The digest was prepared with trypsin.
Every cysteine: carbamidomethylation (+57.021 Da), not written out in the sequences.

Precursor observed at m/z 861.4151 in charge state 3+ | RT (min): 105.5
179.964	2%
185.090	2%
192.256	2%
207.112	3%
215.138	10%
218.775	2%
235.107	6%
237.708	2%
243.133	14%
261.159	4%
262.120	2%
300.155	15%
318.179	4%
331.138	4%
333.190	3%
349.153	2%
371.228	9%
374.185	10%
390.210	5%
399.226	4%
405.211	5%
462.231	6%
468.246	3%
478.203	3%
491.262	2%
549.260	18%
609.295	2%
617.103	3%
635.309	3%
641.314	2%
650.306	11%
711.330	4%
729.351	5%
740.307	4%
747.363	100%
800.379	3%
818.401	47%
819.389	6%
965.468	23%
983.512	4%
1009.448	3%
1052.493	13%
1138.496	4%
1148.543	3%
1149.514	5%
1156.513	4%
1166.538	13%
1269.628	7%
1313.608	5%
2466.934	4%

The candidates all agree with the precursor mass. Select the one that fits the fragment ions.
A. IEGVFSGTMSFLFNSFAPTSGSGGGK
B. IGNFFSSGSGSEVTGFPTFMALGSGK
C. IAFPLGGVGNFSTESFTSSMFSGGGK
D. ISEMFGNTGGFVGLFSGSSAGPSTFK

Chosen: A (IEGVFSGTMSFLFNSFAPTSGSGGGK).

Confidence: 99%
Matched peaks: internal FS-CO = 207.112, a2 = 215.138, internal FS = 235.107, b2 = 243.133, y3 = 261.159, internal FN = 262.120, b3 = 300.155, y4 = 318.179, internal FNS-H2O = 331.138, internal FNS = 349.153, a4 = 371.228, y9^2+ = 374.185, b4 = 399.226, y5 = 405.211, y6 = 462.231, y7 = 549.260, y8 = 650.306, y9-H2O = 729.351, y9 = 747.363, y10-H2O = 800.379, y10 = 818.401, y11 = 965.468, b10 = 1009.448, y12 = 1052.493, y13-H2O = 1148.543, y13-NH3 = 1149.514, b11 = 1156.513, y13 = 1166.538, b12 = 1269.628, y14 = 1313.608